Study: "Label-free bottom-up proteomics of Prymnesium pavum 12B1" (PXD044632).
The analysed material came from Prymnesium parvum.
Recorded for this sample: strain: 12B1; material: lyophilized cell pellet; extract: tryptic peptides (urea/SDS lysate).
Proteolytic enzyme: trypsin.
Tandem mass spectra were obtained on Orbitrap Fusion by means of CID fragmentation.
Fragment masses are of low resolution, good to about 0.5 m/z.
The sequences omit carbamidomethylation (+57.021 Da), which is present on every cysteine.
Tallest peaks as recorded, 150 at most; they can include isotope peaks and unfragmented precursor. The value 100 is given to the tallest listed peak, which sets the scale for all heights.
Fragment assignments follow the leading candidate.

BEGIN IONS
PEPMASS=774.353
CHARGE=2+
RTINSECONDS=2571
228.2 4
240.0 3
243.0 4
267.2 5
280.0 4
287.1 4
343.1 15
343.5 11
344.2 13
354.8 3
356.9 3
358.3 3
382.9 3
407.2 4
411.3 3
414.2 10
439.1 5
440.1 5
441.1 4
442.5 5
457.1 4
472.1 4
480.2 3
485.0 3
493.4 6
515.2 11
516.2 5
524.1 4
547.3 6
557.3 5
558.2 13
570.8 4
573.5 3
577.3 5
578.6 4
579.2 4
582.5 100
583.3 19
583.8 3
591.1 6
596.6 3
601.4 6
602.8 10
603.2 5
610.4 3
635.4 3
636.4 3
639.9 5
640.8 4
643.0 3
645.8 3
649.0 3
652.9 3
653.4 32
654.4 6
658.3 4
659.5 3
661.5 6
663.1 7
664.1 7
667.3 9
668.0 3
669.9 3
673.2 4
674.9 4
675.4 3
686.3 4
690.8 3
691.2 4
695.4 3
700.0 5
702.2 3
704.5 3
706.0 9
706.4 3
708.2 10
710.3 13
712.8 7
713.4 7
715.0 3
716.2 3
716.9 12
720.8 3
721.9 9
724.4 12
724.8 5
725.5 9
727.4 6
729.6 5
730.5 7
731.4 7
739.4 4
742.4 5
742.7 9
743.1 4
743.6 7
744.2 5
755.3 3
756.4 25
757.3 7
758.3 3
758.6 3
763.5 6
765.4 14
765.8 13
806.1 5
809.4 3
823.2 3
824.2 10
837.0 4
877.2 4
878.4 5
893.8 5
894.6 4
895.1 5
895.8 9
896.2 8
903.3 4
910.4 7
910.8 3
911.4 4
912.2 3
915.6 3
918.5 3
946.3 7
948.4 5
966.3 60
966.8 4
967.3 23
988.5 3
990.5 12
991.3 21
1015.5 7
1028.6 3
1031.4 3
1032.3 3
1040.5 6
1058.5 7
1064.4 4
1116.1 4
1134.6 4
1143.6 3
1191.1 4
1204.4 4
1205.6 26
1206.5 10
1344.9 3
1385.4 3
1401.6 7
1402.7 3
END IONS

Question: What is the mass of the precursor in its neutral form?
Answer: By the relation M = (m/z − 1.00728) × 2, M is 1546.691 Da.

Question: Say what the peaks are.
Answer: 343.1 (y(3)), 414.2 (y(4)), 582.5 (y(6)), 583.3 (y(6) iso1), 602.8 (y(12)^2), 653.4 (y(7)), 654.4 (y(7) iso1), 667.3 (y(13)^2), 716.9 (y(14)^2), 724.4 (y(8)), 765.4 (precursor-H2O^2), 824.2 (b(7)), 948.4 (b(9)-H2O), 966.3 (b(9)), 1205.6 (b(12)), 1206.5 (b(12) iso1), 1401.6 (b(14)), 1402.7 (b(14) iso1)

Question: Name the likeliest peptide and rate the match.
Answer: DVEM(ox)M(ox)DAAAPAAPVK
P(correct): 99%

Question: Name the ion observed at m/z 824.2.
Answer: You are looking at b(7) at m/z 824.2, which corresponds to the first 7 residues (DVEMMDA), charge 1+.

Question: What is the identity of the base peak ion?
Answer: The m/z 582.5 peak is y(6), meaning the last 6 residues (PAAPVK), charge 1+.